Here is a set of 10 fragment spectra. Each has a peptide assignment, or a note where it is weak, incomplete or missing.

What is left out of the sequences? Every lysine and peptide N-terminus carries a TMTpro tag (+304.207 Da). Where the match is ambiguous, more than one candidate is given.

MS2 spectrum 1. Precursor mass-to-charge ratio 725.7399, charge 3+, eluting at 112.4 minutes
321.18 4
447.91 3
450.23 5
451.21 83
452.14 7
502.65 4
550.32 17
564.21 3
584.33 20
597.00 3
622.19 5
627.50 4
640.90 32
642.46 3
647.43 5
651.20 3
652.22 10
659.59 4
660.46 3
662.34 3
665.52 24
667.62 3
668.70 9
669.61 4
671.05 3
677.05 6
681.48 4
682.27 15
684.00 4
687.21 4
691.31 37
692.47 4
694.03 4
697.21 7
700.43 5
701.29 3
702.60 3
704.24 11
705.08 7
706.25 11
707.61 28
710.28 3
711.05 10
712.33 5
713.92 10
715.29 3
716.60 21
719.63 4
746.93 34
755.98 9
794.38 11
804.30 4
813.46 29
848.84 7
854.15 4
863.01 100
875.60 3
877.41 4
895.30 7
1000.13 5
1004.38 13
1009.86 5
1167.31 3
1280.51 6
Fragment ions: y1 (451.21), y1+i (452.14), y2 (550.32), b7(2+) (584.33), b8(2+) (640.90), y3 (665.52), b9-H2O(2+) (682.27), b9(2+) (691.31), y9(2+) (707.61), b10-H2O(2+) (746.93), b10(2+) (755.98), y4 (794.38), b11(2+) (813.46), b12(2+) (863.01), b5 (875.60), y5-H2O (877.41), y5 (895.30), b6 (1004.38), b8 (1280.51)
Interpretation: LSQELEYLTEDVK (0.99)
Elemental formula: C85[13C]14H161N17[15N]4O32
Precursor mass error: +0.5 ppm
Explained intensity: 66%
Backbone bonds with an ion: 9 of 12

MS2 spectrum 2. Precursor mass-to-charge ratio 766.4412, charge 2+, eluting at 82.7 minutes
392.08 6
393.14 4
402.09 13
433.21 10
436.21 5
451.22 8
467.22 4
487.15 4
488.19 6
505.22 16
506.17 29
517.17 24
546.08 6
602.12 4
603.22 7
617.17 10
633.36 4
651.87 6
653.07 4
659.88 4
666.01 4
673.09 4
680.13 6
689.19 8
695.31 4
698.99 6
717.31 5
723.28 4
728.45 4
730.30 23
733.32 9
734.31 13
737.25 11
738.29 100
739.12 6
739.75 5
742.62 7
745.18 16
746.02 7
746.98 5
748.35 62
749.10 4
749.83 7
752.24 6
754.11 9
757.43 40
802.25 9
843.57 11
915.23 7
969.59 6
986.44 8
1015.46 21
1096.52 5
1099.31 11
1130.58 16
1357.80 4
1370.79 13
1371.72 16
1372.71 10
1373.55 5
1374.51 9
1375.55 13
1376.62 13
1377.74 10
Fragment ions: y3 (402.09), b1 (433.21), y4 (517.17), b2 (546.08), b3 (617.17), y6 (689.19), b4 (730.30), p-H2O(2+) (757.43), y7 (802.25), b5 (843.57), y8 (915.23), y9 (986.44), b7 (1015.46), y10 (1099.31), b8 (1130.58), b10 (1357.80)
Interpretation: QLAIIGDDINR (0.99)
Elemental formula: C60[13C]7H115N17[15N]2O21
Precursor mass error: -0.8 ppm
Explained intensity: 30%
Backbone bonds with an ion: 8 of 10

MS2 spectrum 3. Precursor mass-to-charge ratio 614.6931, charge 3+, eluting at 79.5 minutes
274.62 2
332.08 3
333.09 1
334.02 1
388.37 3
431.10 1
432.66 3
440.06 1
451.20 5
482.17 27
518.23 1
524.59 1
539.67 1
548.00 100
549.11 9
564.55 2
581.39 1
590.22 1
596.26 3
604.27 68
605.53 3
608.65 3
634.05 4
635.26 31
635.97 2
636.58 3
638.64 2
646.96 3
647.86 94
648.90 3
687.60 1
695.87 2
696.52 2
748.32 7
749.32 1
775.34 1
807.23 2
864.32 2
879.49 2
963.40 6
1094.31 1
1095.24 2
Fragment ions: b7(2+) (432.66), y1 (451.20), b8(2+) (482.17), b9(2+) (548.00), b10(2+) (604.27), p-H2O(3+) (608.65), y3 (635.26), b11-H2O(2+) (638.64), b11(2+) (647.86), y4 (748.32), y4+i (749.32), b6 (807.23), b7 (864.32), y5 (879.49), b8 (963.40)
Interpretation: SGSTAVGVMISPK (0.99)
Elemental formula: C68[13C]14H142N16[15N]4O24S
Precursor mass error: -0.2 ppm
Explained intensity: 86%
Backbone bonds with an ion: 7 of 12

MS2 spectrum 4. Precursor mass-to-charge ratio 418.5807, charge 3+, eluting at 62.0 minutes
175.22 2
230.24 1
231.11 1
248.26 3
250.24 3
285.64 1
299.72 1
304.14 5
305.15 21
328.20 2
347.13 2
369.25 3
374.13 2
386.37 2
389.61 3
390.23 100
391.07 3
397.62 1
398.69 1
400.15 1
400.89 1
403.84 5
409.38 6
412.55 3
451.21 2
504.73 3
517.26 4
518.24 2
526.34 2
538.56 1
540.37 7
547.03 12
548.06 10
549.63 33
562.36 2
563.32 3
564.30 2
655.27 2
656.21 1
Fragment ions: b2(2+) (305.15), y3 (347.13), b3(2+) (369.25), b6(2+) (504.73), y5 (517.26), b7(2+) (540.37)
Interpretation: RFEGLTAR (0.99)
Elemental formula: C49[13C]7H93N15[15N]2O15
Precursor mass error: -0.8 ppm
Explained intensity: 16%
Backbone bonds with an ion: 5 of 7

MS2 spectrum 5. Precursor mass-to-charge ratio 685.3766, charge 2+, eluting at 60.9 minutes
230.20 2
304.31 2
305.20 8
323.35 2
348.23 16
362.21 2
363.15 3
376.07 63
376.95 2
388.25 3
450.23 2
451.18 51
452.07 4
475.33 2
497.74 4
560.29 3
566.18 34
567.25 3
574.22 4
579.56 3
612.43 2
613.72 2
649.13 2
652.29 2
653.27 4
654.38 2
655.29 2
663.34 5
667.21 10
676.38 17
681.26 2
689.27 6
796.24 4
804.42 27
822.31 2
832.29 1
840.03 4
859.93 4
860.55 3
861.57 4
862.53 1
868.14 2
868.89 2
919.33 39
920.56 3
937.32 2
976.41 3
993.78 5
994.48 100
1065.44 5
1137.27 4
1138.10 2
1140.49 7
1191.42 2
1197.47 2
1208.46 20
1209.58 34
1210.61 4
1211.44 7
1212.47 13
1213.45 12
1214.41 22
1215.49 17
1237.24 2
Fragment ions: a1 (348.23), b1 (376.07), b1+i (376.95), y1 (451.18), y1+i (452.07), y6(2+) (497.74), y2 (566.18), y2+i (567.25), b3 (574.22), y3-H2O (663.34), p-H2O(2+) (676.38), y3 (681.26), b4 (689.27), y4 (796.24), b5 (804.42), b6 (919.33), y6-H2O (976.41), y6 (994.48)
Interpretation: APTDDDK (0.95)
Elemental formula: C46[13C]14H98N10[15N]4O21
Precursor mass error: +0.3 ppm
Explained intensity: 61%
Backbone bonds with an ion: 5 of 6

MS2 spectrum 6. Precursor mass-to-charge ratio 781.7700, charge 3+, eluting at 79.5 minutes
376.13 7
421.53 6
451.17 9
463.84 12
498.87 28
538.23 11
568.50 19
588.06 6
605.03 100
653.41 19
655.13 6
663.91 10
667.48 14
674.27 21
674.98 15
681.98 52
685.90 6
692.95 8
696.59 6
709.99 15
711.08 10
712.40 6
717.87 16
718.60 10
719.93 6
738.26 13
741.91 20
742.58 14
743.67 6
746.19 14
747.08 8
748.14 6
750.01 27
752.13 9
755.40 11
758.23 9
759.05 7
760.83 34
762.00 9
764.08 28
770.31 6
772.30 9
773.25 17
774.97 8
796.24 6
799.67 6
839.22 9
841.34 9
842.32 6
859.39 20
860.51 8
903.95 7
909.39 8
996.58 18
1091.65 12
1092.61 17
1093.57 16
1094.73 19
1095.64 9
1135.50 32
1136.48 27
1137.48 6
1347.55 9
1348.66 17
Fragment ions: b1 (376.13), y1 (451.17), b7(2+) (498.87), y2 (538.23), y7(2+) (568.50), b9(2+) (605.03), b10(2+) (653.41), y3 (667.48), y9(2+) (674.27), b11(2+) (717.87), b5 (746.19), b5+i (747.08), y4 (796.24), y11(2+) (799.67), b13(2+) (839.22), b6 (859.39), b6+i (860.51), y5 (909.39), b7 (996.58), y7 (1135.50), y7+i (1136.48), y9 (1347.55)
Interpretation: AVLGTIHPDPEIEESK (0.99)
Elemental formula: C92[13C]14H173N21[15N]4O33
Precursor mass error: -4.1 ppm
Explained intensity: 44%
Backbone bonds with an ion: 11 of 15

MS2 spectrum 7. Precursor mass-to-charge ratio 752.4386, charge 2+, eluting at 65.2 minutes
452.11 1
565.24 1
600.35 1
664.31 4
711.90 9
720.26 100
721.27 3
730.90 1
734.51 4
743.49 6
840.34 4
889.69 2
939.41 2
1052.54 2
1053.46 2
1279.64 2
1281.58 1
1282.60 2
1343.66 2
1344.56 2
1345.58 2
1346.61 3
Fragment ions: b2 (565.24), b3 (664.31), p-H2O(2+) (743.49), y5 (840.34), y6 (939.41), b7 (1053.46)
Interpretation: M[Oxidation]LVSSNTK (0.90)
Elemental formula: C52[13C]14H116N12[15N]4O20S
Precursor mass error: +0.2 ppm
Explained intensity: 12%
Backbone bonds with an ion: 3 of 7

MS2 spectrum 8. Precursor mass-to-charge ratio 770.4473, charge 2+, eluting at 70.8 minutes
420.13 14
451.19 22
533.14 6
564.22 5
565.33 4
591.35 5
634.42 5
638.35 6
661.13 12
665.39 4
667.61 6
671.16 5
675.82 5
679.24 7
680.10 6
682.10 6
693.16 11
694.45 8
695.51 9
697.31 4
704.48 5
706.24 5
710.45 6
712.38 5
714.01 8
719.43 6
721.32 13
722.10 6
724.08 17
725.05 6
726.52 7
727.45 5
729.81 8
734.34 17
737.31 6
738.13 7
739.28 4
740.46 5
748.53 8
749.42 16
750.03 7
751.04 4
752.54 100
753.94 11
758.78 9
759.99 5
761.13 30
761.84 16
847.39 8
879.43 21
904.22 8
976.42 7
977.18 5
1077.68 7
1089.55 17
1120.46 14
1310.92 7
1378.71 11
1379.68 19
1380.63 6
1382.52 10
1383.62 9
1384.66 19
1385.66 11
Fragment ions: b1 (420.13), y1 (451.19), b2 (533.14), y2 (564.22), b3 (661.13), y3 (693.16), p-H2O(2+) (761.13), b5 (847.39), y5 (879.43), b6 (976.42), b7 (1089.55), y7 (1120.46)
Interpretation: DLQGEEIK (0.98)
Elemental formula: C55[13C]14H116N12[15N]4O22
Precursor mass error: -0.0 ppm
Explained intensity: 25%
Backbone bonds with an ion: 6 of 7

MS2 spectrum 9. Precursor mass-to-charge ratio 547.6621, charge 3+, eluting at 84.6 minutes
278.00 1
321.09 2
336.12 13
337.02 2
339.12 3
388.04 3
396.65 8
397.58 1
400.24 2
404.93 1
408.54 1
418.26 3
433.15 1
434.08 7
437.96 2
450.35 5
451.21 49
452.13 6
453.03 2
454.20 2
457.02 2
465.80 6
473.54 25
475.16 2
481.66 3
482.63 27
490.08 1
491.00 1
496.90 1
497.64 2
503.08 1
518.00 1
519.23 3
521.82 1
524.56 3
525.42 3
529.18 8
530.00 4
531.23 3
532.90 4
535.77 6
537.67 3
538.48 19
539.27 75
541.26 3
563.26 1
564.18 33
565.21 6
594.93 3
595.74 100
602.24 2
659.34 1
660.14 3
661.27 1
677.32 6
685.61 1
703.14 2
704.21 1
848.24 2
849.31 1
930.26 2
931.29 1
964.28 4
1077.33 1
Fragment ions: y3(2+) (339.12), b5(2+) (396.65), y1-NH3 (434.08), y1 (451.21), y1+i (452.13), b7-H2O(2+) (473.54), b7(2+) (482.63), y7(2+) (525.42), b8(2+) (539.27), y2 or a3 (564.18), b9(2+) (595.74), y3 (677.32), b7 (964.28)
Interpretation: GDDLSTAILK (0.75)

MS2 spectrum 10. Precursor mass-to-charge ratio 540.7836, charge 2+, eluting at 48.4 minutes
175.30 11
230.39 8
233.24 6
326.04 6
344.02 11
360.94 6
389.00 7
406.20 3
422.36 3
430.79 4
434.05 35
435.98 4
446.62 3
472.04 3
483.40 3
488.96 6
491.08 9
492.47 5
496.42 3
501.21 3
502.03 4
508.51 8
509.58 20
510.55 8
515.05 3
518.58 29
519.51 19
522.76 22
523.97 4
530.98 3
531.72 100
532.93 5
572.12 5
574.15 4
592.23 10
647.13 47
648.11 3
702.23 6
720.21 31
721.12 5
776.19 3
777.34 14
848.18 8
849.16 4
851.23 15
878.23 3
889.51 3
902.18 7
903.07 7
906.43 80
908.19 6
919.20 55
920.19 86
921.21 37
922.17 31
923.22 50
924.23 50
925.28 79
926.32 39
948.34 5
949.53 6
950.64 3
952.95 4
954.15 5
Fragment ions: y1 (175.30), y3-NH3 (344.02), y3 (360.94), a1 (406.20), b1 (434.05), y4-NH3 (472.04), b2 (491.08), p-H2O(2+) (531.72), y5-H2O (572.12), b3-H2O (574.15), b3 (592.23), y6 (647.13), y6+i (648.11), b4-H2O (702.23), b4 (720.21), b4+i (721.12), b5 (777.34), b6 (906.43)
Interpretation: EGTQGER (0.75)

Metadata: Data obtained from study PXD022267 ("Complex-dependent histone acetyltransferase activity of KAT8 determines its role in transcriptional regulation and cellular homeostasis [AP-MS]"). Sample source (organism): Homo sapiens. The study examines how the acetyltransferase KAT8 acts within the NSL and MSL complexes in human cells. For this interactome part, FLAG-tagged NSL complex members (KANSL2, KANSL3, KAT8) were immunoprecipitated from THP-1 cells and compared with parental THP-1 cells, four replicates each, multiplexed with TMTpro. Cleaved with trypsin. The spectra come from Orbitrap Fusion Lumos, and fragmentation was by CID. Expect fragment mass errors of up to 0.5 m/z.